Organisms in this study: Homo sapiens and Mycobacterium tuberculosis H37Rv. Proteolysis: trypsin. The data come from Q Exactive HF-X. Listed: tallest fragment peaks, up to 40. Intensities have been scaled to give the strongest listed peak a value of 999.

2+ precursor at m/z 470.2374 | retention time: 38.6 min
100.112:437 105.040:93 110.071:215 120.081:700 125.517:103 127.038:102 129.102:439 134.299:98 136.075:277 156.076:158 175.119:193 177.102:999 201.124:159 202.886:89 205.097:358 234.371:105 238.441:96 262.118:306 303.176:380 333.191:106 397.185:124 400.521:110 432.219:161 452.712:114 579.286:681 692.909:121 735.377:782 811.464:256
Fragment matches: 175.119 (y1 +R), 303.176 (y2 +Q), 432.219 (y3 +E), 579.286 (y4 +F), 735.377 (y6 +GV), 205.097 (b2 +GF), 262.118 (b3 +G), 177.102 (a2), 120.081 (imm F)
Likeliest peptide: GFGVFEQR
How sure: very high, 99%
Other candidates: nothing close
Modifications: none
Molecular formula: C43H62N12O12
Calculated mass: 938.4610 Da
Mass error: -0.8 ppm
Organism: Mycobacterium tuberculosis
Specificity: one end was not made by the enzyme
Order taken from the database: G1-F2